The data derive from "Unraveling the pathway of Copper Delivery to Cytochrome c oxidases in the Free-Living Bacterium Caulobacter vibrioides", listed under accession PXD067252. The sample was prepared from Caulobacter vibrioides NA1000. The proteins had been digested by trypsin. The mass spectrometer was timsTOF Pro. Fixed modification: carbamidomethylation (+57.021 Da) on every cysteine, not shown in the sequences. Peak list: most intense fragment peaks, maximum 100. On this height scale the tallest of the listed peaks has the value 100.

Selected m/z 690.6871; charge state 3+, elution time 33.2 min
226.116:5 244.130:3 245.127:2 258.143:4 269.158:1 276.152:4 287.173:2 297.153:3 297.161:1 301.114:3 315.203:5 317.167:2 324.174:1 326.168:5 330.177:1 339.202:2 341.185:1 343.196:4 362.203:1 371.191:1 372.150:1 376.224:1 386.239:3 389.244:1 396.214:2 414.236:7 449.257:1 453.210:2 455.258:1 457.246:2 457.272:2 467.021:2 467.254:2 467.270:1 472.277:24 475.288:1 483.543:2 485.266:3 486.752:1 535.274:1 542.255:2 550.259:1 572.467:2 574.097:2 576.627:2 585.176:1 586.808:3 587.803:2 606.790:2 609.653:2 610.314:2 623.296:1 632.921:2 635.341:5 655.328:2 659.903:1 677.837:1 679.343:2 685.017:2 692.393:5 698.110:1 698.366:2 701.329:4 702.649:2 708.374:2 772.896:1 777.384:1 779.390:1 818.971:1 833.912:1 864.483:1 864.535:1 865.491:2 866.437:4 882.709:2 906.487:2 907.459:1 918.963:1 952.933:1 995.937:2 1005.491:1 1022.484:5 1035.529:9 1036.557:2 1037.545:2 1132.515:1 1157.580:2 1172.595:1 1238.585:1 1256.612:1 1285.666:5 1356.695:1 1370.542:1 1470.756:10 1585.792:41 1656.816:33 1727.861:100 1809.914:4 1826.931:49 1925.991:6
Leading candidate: GSVVAAN[Deamidated]GQLHEISAYPVEK (firm)
PTMs: deamidation on N7
Chemical formula: C91H144N24O31
Calculated monoisotopic mass: 2069.0429 Da
Precursor error: -1.7 ppm
Matched intensity: 73%
Cleavages seen: 13 of 19
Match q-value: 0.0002
From protein: Fructokinase (CCNA_03849, A0A0H3CE85)
Species: Caulobacter vibrioides
Order not fixed by the main ion series: G1-S2, G8-Q9, I13-A15, P17-V18, E19-K20
Interpreted peaks: b3-H2O = 226.12; b3 = 244.13; y2-H2O = 258.14; y2 = 276.15; internal-N[Deamidated]GQ = 301.11; a4 = 315.20; b4 = 343.20; internal-AN[Deamidated]GQ = 372.15; a5 = 386.24; b5 = 414.24; y4-NH3 = 455.26; b6-H2O = 467.25; y4 = 472.28; b6 = 485.27; y10++ = 586.81; y5 = 635.34; p-NH3+++ = 685.02; y12-H2O++ = 698.37; y8 = 906.49; b11 = 1035.53; y10 = 1172.60; y11 = 1285.67; y13 = 1470.76; y14 = 1585.79; y15 = 1656.82; y16 = 1727.86; y17-NH3 = 1809.91; y17 = 1826.93; y18 = 1925.99